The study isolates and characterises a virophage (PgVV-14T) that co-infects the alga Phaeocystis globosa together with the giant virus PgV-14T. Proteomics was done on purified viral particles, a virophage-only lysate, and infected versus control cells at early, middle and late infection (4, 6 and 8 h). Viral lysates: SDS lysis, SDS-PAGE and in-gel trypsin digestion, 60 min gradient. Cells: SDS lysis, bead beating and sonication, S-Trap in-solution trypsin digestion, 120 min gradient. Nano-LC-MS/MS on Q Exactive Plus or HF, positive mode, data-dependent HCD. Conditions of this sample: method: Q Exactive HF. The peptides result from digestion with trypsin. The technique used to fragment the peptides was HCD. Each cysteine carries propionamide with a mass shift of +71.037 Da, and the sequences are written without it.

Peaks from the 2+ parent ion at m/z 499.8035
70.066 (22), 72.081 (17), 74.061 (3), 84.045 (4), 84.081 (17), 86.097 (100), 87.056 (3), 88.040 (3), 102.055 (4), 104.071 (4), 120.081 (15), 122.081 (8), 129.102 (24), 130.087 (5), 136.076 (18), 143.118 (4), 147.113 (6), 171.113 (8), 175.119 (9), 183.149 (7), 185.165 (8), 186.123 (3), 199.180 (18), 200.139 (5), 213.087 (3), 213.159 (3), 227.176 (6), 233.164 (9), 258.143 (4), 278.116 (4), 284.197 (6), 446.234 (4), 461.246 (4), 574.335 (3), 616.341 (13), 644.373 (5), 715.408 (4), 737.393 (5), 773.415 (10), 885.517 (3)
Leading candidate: IGLVGLNGAGK (confidence 0.99)
Mass error: +0.4 ppm
Share of listed intensity explained: 58%
Cleavages seen: 6 of 10
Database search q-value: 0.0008
Neutral mass: 997.592 Da
Stretches of unproven order: G5-L6, N7-G10
Peak identities: 86.097 (L/I immonium); 129.102 (y1-18); 84.081 (K-17 immonium); 72.081 (V immonium); 616.341 (y7); 185.165 (internal-LV-28); 171.113 (b2); 284.197 (b3); 147.113 (y1); 130.087 (y1-17); 143.118 (a2); 715.408 (y8); 258.143 (y3-17); 446.234 (y5); 213.159 (internal-LV); 186.123 (y2-18); 87.056 (N immonium); 885.517 (y10)